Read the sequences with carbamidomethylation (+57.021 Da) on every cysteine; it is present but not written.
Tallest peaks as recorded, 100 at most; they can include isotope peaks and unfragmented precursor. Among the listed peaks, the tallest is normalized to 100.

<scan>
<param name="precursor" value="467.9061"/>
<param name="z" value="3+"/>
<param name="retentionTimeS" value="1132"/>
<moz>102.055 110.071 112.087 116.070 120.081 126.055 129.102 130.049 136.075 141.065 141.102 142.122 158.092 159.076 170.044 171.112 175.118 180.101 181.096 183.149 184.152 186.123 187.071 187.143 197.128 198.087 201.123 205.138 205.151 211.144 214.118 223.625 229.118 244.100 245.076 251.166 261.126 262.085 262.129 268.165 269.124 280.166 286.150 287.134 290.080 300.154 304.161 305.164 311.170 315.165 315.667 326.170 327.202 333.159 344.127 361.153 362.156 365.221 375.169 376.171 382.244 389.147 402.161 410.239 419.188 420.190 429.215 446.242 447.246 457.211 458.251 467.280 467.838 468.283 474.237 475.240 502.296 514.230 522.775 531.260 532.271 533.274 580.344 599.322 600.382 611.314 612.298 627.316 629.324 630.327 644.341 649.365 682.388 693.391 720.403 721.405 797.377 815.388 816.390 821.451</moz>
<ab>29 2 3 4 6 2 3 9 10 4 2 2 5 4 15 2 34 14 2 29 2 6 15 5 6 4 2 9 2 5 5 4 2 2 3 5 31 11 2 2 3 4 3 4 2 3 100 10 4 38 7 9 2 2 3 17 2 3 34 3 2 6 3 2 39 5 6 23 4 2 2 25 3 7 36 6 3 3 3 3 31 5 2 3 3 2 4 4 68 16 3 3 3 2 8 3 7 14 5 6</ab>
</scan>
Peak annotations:
mz,ion
304.161,y2
629.324,y5
419.188,y3
315.165,y5(2+)
474.237,b4
175.118,y1
375.169,b3
261.126,b2
532.271,y4
183.149,internal PI-CO
102.055,immonium E
446.242,a4
361.153,internal M[Oxidation]NV
630.327,y5 isotope
187.071,internal GE
815.388,y7
262.085,internal M[Oxidation]N
305.164,y2 isotope
326.170,internal PID
315.667,y5(2+) isotope
797.377,y7-H2O
197.128,b2-CH4SO
186.123,internal NV-CO
475.240,b4 isotope
211.144,internal PI
214.118,internal NV
158.092,y1-NH3
816.390,y7 isotope
420.190,y3 isotope
533.274,y4 isotope
311.170,b3-CH4SO
159.076,internal GE-CO
287.134,y2-NH3
612.298,y5-NH3
447.246,a4 isotope
627.316,b6-NH3
245.076,internal DE
402.161,y3-NH3
286.150,y2-H2O
112.087,immonium R-NH3
376.171,b3 isotope
644.341,b6
300.154,internal IGE
410.239,b4-CH4SO
171.112,internal IG
327.202,internal NVI
611.314,y5-H2O
184.152,internal PI-CO isotope
229.118,internal ID
201.123,internal ID-CO
580.344,b6-CH4SO
262.129,b2 isotope
362.156,internal M[Oxidation]NV isotope
457.211,b4-NH3
Sequence: IM[Oxidation]NVIGEPIDER
Confidence: 0.99
Mass error: -0.4 ppm
Bond coverage: 10 of 11
Species: Mus musculus
Precursor neutral mass: 1400.696 Da
Another precursor seems to contribute: ITAFVVER [z=2] - y4 502.296, y5 649.365, y6 720.403, y7 821.451

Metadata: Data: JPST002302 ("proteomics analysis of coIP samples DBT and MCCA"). In terms of species, the sample is from Mus musculus. Sample details: genotype: wild type; treatment: IgG control pull-down. Proteins were cut into peptides with trypsin. Mass spectrometer Q Exactive, fragmentation HCD.